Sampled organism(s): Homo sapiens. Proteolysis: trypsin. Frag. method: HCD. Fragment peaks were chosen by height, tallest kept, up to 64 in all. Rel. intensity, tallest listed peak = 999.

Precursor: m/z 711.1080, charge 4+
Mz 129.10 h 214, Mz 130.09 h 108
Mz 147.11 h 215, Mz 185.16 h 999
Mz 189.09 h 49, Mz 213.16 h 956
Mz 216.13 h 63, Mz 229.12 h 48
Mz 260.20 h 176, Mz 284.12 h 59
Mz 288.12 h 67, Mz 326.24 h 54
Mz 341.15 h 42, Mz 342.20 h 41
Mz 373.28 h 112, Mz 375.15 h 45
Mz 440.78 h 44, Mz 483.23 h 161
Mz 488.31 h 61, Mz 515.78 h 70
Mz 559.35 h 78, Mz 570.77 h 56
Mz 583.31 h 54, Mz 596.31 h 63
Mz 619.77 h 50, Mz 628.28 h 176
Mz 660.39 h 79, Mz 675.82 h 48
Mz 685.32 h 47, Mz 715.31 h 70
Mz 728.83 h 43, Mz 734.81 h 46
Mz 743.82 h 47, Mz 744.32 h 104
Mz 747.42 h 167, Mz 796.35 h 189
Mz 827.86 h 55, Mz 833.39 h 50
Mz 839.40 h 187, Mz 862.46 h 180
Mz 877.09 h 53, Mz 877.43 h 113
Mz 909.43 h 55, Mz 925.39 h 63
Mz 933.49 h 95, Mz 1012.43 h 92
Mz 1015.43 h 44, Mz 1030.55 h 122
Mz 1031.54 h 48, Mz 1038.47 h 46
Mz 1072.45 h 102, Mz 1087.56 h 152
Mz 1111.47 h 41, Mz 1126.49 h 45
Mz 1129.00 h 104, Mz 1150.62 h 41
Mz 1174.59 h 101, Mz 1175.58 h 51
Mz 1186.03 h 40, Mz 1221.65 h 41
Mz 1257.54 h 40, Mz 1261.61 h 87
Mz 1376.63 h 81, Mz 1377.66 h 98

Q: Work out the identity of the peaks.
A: 147.11 y1 +K | 260.20 y2 +L | 373.28 y3 +L | 488.31 y4 +D | 559.35 y5 +A | 660.39 y6 +T | 747.42 y7 +S | 862.46 y8 +N[Deamidated] | 933.49 y9 +A | 1030.55 y10 +P | 515.78 y10(2+) | 1087.56 y11 +G | 1174.59 y12 +S | 839.40 y24(3+) | 877.09 y25(3+) +I | 213.16 b2 +LV | 326.24 b3 +I | 129.10 y1-H2O | 130.09 y1-NH3 | 185.16 a2 | 189.09 ST internal | 216.13 SK internal | 229.12 DL internal | 284.12 PAN[Deamidated] internal | 288.12 TAD internal | 341.15 GPAN[Deamidated] internal | 342.20 DLL internal | 375.15 AN[Deamidated]ST internal | 483.23 PNRD internal | 877.43 y25(3+) iso1

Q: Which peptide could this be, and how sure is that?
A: LVIPNRDPTDESKDSSGPAN[Deamidated]STADLLK [0.99]

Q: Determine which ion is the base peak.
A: At m/z 185.16: a2, corresponding to the first 2 residues (LV), charge 1+, minus CO.

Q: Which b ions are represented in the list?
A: b2 and b3.

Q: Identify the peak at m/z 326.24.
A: What appears at m/z 326.24 is b3, namely the first 3 residues (LVI), charge 1+.

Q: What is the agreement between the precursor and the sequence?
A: By calculation the m/z is 711.1083, which means an error of -0.4 ppm.